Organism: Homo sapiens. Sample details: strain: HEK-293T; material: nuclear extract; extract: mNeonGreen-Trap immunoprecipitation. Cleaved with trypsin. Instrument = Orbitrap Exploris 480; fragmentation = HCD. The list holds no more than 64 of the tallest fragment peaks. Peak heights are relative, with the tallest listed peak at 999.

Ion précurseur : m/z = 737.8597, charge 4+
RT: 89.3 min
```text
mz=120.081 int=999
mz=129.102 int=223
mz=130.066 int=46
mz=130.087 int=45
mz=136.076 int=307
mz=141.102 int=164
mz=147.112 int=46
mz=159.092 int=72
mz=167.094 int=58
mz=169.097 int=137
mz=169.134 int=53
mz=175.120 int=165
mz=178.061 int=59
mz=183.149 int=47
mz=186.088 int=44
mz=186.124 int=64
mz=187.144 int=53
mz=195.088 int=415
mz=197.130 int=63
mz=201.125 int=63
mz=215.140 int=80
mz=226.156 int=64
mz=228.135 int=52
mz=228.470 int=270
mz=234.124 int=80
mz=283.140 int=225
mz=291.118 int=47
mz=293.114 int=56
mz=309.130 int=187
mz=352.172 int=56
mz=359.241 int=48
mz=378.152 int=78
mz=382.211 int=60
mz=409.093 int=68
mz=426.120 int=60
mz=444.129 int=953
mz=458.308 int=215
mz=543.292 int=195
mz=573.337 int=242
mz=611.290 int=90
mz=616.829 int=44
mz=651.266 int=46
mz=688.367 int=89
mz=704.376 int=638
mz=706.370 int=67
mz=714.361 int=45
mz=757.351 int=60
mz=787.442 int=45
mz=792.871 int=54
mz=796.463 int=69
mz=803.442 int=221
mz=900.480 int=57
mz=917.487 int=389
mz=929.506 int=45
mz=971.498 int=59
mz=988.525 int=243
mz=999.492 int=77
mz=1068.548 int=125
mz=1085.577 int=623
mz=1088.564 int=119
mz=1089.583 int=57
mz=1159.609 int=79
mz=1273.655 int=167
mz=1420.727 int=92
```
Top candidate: GHNC[Dioxidation]PKPVLNFYEANFPANVMDVIAR
Probability: 90%
Competing matches: n/a
Modifications: dioxidation on C4 | Elemental formula: C131H198N36O38S2 | Mass error: -0.4 ppm | Share of listed intensity explained: 76% | Backbone bonds with an ion: 13 of 25 | Protein match: Probable ATP-dependent RNA helicase DDX5 (DDX5, P17844) | Observed mass: 2947.410 Da
Matched peaks: 120.081: Imm-F, 444.129: b4, 704.376: y6, 1085.577: y10, 195.088: b2, 917.487: y8, 136.076: Imm-Y, 988.525: y9, 573.337: y5, 283.140: int. PAN, 803.442: y7, 458.308: y4, 543.292: y10^2, 309.130: b3, 175.120: y1, 141.102: int. PA-28, 169.097: int. PA, 1068.548: y10-17, 611.290: b11-18^2, 226.156: int. PK, 197.130: int. PV, 757.351: b13-18^2, 382.211: int. PANV, 426.120: b4-18, 971.498: y9-17, 167.094: a2, 293.114: int. YE, 792.871: b14-18^2, 169.134: int. PV-28, 228.135: int. LN, 359.241: y3, 291.118: b3-18, 651.266: b6-18, 616.829: y11^2, 186.088: int. AN